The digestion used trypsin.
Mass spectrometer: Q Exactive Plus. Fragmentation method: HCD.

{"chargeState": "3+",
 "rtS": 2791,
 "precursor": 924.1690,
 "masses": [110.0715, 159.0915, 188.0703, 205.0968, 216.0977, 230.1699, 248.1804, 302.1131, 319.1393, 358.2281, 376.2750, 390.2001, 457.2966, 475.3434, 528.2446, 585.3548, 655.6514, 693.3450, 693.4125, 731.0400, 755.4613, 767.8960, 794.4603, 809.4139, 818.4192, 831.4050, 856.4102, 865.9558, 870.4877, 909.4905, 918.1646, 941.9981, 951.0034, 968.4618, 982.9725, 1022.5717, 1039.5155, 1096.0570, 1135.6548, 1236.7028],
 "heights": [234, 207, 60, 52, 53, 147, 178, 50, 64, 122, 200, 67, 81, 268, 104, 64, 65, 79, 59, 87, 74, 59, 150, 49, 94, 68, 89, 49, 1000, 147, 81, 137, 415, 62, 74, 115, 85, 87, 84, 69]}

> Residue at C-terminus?
Lysine, written K.

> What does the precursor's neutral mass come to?
2769.485 Da, obtained as 3 × (m/z − 1.00728).

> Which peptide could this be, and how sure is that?
[TMT6plex]-QVQGIDPPFADHTLIDTW[Dioxidation]VK[TMT6plex]
Match probability: 90%
Alternatives: nothing close

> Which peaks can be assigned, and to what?
y1 = 376.28 | y2 = 475.34 | y3 = 693.41 | y4 = 794.46 | y5 = 909.49 | y6 = 1022.57 | y7 = 1135.65 | y8 = 1236.70 | y14(2+) = 951.00 | b1 = 358.23 | b2 = 457.30 | b3 = 585.35 | b5 = 755.46 | b6 = 870.49 | b12(2+) = 767.90 | b13(2+) = 818.42 | y14-H2O(2+) = 942.00 | b13-H2O(2+) = 809.41 | b14-H2O(2+) = 865.96 | p-H2O(3+) = 918.16 | internal PPFAD = 528.24 | H immonium = 110.07 | W immonium = 159.09 | cleaved tag = 230.17